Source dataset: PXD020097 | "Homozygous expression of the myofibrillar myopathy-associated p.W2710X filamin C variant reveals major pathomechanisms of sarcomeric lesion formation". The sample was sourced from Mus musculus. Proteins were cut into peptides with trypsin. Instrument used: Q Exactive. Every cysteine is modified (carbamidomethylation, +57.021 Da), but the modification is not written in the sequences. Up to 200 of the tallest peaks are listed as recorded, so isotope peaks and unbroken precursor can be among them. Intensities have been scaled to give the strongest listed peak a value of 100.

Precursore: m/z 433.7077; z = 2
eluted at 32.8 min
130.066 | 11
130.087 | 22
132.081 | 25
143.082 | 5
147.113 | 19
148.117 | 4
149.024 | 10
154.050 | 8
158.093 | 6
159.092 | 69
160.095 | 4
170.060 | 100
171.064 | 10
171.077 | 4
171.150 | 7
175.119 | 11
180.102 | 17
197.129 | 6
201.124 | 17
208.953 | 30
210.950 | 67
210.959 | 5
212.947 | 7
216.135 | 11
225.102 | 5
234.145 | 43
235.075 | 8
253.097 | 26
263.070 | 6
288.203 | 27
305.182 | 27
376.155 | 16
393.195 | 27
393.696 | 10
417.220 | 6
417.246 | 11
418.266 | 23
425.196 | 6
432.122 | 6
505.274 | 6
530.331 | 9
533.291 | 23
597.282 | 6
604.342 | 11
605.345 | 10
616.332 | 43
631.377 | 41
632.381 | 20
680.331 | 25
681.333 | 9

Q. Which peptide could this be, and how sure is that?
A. WM[Oxidation]DLASK
Reliability: 99%

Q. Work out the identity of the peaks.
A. 130.09 = y1-17; 147.11 = y1; 148.12 = y1 iso1; 159.09 = imm(W); 160.10 = imm(W) iso1; 201.12 = y4-17^2; 216.14 = y2-18; 234.15 = y2; 305.18 = y3; 376.16 = int(M[Oxidation]DL); 418.27 = y4; 425.20 = precursor-17^2; 533.29 = y5; 616.33 = y6-64; 680.33 = y6; 681.33 = y6 iso1

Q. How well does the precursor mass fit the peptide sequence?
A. We calculate m/z 433.7075, so the error is +0.5 ppm.

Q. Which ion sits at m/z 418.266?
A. The ion observed at m/z 418.266 is y4. It represents the last 4 residues (LASK), charge 1+.